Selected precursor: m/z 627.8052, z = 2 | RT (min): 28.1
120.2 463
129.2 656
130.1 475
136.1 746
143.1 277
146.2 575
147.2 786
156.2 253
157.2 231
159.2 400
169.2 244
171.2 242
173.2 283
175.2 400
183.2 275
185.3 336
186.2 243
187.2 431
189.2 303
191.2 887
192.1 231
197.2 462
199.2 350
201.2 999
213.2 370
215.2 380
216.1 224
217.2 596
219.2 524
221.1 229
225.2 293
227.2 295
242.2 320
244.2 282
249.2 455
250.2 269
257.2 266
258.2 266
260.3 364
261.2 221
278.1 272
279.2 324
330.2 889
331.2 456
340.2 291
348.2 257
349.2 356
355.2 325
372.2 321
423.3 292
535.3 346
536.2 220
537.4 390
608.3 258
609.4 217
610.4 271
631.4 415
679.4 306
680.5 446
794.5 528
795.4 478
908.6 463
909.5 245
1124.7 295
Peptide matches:
1) MSELDAANYIK (near certain, 99%)
Mods: none
Chemical formula: C54H87N13O19S
Bond coverage: 9 of 10
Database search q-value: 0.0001
Residues the ladder does not order: M1-S2
Fragment ions: 201.2 (b2-H2O); 330.2 (b3-H2O); 191.2 (a2); 147.2 (y1); 136.1 (Y immonium); 129.2 (y1-H2O); 794.5 (y7); 219.2 (b2); 537.4 (y4); 260.3 (y2); 242.2 (y2-H2O); 679.4 (y6); 423.3 (y3); 340.2 (y6++); 608.3 (y5); 348.2 (b3)

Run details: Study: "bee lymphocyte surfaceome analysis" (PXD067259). The sample under study is from Apis mellifera. Enzyme: trypsin. Instrument: Orbitrap Exploris 240 (fragmentation by HCD). Fragment masses are of low resolution, good to about 0.5 m/z.